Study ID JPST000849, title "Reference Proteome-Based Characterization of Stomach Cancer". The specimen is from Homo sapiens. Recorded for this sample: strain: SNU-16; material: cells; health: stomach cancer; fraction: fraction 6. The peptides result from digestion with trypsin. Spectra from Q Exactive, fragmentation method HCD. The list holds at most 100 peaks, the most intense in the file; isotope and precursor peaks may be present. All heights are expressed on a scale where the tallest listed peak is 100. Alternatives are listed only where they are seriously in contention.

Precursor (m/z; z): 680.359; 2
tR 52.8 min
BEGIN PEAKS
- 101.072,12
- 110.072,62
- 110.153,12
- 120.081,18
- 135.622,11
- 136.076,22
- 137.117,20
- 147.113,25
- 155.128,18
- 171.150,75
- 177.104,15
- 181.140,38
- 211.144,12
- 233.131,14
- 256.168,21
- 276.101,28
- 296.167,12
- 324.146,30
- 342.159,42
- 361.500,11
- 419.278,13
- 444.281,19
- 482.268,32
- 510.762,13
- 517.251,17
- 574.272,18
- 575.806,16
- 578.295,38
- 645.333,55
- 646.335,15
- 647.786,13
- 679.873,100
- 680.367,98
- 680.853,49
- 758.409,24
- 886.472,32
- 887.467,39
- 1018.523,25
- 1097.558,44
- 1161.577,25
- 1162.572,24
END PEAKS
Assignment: VVGAM[Oxidation]QLYSVDR[Label:13C(6)]
Posterior probability: 0.99
Theoretical neutral mass: 1358.6960 Da
Bonds covered: 9 of 11
Neutral mass: 1358.703 Da
Order not fixed by the main ion series: S9-V10
Peaks accounted for: 181.140: y1, 296.167: y2, 482.268: y4, 645.333: y5, 758.409: y6, 886.472: y7, 517.251: y8 2+, 1161.577: y10, 256.168: b3, 171.150: a2, 276.101: GAM[Oxidation] internal, 101.072: Imm-Q, 136.076: Imm-Y, 646.335: y5 M+1, 1162.572: y10 M+1